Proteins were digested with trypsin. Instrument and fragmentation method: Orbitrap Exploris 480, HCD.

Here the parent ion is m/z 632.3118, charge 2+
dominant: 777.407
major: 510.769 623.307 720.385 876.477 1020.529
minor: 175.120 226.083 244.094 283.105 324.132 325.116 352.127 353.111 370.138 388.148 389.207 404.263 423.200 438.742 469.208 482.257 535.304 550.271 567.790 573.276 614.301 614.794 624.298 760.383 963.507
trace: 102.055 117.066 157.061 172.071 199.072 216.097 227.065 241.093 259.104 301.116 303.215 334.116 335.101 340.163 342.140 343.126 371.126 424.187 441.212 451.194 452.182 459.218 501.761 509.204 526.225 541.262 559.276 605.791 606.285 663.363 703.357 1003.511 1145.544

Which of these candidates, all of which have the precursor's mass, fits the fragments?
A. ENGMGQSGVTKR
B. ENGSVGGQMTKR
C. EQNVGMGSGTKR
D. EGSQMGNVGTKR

B fits best.

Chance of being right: 0.99
Assigned peaks:
777.407,y7
623.307,precursor-H2O++
876.477,y8
1020.529,y10
720.385,y6
510.769,y10++
370.138,b4-H2O
226.083,b2-H2O
963.507,y9
567.790,y11++
175.120,y1
389.207,y7++
438.742,y8++
535.304,y4
244.094,b2
283.105,b3-H2O
388.148,b4
404.263,y3
482.257,y9++
469.208,b5-H2O
760.383,y7-NH3
301.116,b3
663.363,y5
303.215,y2
102.055,a1
559.276,y11-NH3++
526.225,b6-H2O
259.104,internal NGS
172.071,internal NG
703.357,y6-NH3
216.097,a2
1003.511,y10-NH3
501.761,y10-H2O++
227.065,b2-NH3
241.093,internal NGS-H2O